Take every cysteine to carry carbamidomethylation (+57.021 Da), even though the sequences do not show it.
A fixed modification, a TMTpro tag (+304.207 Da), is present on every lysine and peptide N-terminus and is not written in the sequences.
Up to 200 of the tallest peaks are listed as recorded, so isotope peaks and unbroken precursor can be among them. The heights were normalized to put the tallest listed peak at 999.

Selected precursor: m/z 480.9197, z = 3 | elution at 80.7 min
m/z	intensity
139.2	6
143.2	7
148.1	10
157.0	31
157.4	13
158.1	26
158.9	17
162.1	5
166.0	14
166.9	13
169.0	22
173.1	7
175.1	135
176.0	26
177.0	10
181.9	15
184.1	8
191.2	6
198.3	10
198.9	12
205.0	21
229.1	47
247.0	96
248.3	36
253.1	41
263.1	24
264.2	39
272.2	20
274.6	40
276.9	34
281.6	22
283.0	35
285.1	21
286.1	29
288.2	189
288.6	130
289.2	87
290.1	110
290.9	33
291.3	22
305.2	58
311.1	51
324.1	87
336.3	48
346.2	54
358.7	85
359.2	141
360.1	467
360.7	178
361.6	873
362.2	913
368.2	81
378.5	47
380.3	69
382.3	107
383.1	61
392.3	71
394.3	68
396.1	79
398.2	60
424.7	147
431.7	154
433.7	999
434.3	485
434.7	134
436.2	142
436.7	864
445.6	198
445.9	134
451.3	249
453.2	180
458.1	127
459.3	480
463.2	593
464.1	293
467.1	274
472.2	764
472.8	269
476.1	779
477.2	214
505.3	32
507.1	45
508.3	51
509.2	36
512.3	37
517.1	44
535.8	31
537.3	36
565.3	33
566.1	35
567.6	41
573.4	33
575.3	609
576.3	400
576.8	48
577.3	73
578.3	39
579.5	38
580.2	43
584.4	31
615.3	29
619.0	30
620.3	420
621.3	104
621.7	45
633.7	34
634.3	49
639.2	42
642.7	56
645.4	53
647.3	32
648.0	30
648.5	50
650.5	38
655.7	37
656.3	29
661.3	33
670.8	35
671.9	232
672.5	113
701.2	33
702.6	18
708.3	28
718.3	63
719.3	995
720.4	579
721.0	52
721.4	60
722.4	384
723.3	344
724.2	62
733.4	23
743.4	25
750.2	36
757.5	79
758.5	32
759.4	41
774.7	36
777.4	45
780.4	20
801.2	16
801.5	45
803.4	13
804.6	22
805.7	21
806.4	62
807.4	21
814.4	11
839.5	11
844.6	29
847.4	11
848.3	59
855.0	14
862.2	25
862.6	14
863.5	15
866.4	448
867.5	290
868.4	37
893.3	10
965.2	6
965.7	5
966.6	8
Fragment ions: y1 175.1, y2 290.1, y3 476.1, y4 575.3, y4^2 288.2, y5 722.4, y5^2 361.6, b2 505.3, b3 620.3, b4 719.3, b4^2 360.1, b5 866.4, b5^2 433.7, y3-18 458.1, b5-18^2 424.7, b3+i 621.3, b4+i 720.4, b5+i 867.5
Likeliest peptide: AEDVFVWDR
Conf.: 99%
PTMs: only the fixed ones
Molecular formula: C60[13C]7H98N14[15N]2O19
Calculated monoisotopic mass: 1439.7370 Da
Intensity explained: 39%
Protein match: Uncharacterized protein (KY5_7900c, A0A291QMY5)
Order not shown by the fragments: A1-E2

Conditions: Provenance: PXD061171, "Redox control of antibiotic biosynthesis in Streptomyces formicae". The sample was sourced from Streptomyces formicae. Conditions of this sample: material: whole-cell biomass; medium: SFM agar; time: 5 days growth. Enzyme: trypsin. Which instrument and fragmentation? Orbitrap Eclipse and CID. Expect fragment mass errors of up to 0.5 m/z.